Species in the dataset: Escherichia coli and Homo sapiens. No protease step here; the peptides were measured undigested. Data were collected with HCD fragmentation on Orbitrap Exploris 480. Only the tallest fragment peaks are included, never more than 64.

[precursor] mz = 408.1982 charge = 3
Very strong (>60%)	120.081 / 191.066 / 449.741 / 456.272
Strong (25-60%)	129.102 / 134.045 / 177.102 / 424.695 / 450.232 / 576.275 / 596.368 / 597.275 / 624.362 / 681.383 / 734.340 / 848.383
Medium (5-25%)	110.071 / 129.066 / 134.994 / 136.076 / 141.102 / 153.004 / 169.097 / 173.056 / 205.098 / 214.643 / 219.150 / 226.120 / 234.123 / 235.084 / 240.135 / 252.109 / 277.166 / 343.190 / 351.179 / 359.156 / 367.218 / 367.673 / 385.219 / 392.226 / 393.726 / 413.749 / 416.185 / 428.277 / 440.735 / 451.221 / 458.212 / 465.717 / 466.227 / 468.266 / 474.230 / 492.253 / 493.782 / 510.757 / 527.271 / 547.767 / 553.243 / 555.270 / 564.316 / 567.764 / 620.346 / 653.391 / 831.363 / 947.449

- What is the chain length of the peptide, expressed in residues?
  11 residues in total.

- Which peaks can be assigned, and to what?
  110.071 = Imm-H | 120.081 = Imm-F | 129.066 = b2 | 351.179 = int(VNH) | 359.156 = y6-NH3^2 | 367.673 = y6^2 | 416.185 = y7-NH3^2 | 424.695 = y7^2 | 465.717 = y8-NH3^2 | 474.230 = y8^2 | 547.767 = y9^2 | 567.764 = y10-NH3^2 | 576.275 = y10^2 | 597.275 = y5 | 734.340 = y6 | 831.363 = y7-NH3 | 848.383 = y7 | 947.449 = y8

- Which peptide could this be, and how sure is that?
  AGFVNHFGRSM
ID confidence: 99%

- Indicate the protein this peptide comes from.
  Double-strand break repair protein MRE11 (MRE11, P49959, Homo sapiens), residues 147 to 157.

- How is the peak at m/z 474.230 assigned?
  The signal at m/z 474.230 corresponds to y8^2, namely the last 8 residues (VNHFGRSM), charge 2+.